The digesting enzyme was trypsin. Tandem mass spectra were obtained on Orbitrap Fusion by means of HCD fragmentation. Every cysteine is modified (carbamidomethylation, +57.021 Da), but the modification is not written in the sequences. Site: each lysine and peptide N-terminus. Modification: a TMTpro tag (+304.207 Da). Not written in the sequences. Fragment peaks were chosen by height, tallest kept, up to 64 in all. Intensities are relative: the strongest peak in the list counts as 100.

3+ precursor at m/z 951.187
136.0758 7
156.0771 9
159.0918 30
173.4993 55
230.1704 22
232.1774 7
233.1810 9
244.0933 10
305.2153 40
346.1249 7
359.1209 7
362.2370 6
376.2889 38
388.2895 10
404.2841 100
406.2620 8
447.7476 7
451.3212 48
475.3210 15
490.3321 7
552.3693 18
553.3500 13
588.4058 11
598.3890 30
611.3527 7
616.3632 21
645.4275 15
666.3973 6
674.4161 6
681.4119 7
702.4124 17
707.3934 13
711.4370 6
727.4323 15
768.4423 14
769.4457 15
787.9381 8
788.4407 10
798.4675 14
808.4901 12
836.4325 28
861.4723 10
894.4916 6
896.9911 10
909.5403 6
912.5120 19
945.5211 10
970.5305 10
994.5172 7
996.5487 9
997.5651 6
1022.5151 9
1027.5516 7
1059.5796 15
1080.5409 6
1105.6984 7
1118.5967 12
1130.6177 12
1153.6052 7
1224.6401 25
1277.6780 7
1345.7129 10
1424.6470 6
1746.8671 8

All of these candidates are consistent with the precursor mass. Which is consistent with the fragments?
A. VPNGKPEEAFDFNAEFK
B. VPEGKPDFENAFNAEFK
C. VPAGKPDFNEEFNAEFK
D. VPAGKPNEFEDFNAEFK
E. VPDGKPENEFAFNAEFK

Answer: E
Tally of matched b and y ions: 11 for A, 14 for B, 11 for C, 11 for D and 20 for E.

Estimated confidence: 0.99
Fragment assignments: 451.3212: y1, 598.3890: y2, 727.4323: y3, 798.4675: y4, 912.5120: y5, 1059.5796: y6, 1130.6177: y7, 1277.6780: y8, 1746.8671: y12, 1118.5967: y14²⁺, 1224.6401: y16²⁺, 404.2841: b1, 616.3632: b3, 553.3500: b5²⁺, 666.3973: b7²⁺, 787.9381: b9²⁺, 861.4723: b10²⁺, 896.9911: b11²⁺, 970.5305: b12²⁺, 1027.5516: b13²⁺, 376.2889: a1, 945.5211: parent-NH3³⁺, 244.0933: internal EN, 490.3321: internal GK, 702.4124: internal PDGK, 305.2153: tag ion, 788.4407: b9²⁺ M+1
Likely also present: TATEEWGTEDWNEDLSETK, charge 3, m/z 950.46; its peaks: 552.3693: y2, 681.4119: y3, 707.3934: b4, 768.4423: y4, 836.4325: b5, 996.5487: y6, 1022.5151: b6, 1424.6470: b10